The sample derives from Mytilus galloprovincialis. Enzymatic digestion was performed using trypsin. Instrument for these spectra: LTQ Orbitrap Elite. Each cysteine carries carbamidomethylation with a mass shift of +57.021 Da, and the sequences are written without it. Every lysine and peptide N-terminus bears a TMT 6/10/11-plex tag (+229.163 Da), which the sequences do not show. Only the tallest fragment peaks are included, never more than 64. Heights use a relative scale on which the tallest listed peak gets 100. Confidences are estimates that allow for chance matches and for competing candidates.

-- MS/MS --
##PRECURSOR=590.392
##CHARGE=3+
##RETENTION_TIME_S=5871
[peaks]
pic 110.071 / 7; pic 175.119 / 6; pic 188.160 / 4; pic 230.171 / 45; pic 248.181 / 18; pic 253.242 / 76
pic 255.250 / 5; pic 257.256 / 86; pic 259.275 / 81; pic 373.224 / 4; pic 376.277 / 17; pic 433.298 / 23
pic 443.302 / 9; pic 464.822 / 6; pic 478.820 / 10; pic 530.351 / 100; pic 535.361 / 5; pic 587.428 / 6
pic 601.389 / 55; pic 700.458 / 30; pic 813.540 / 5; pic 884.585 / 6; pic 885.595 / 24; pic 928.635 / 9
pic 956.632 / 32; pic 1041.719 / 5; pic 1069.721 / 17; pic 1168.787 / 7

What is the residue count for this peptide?
Its length is 11 residues.

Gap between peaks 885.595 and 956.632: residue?
The separation is 71.037, consistent with alanine (A) at residue mass 71.037.

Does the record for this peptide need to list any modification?
No, none to report.

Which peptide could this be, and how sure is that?
KIANAIVAPGK (confidence 0.99)

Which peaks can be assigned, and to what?
tag ion (230.17), y(1) (376.28), y(2) (433.30), b(4) 2+ (443.30), b(5) 2+ (478.82), y(3) (530.35), b(6) 2+ (535.36), b(1) (587.43), y(4) (601.39), y(5) (700.46), y(6) (813.54), y(7) (884.59), b(4) (885.60), a(5) (928.64), b(5) (956.63), a(6) (1041.72), b(6) (1069.72), b(7) (1168.79)

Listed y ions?
y1, y2, y3, y4, y5, y6 and y7.

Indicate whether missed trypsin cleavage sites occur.
Yes, 1: after K1.

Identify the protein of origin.
Fructose-bisphosphate aldolase (MGAL_10B028849, A0A8B6BVI8), residues 20 to 30; the same sequence is also encoded elsewhere (other genes: 1).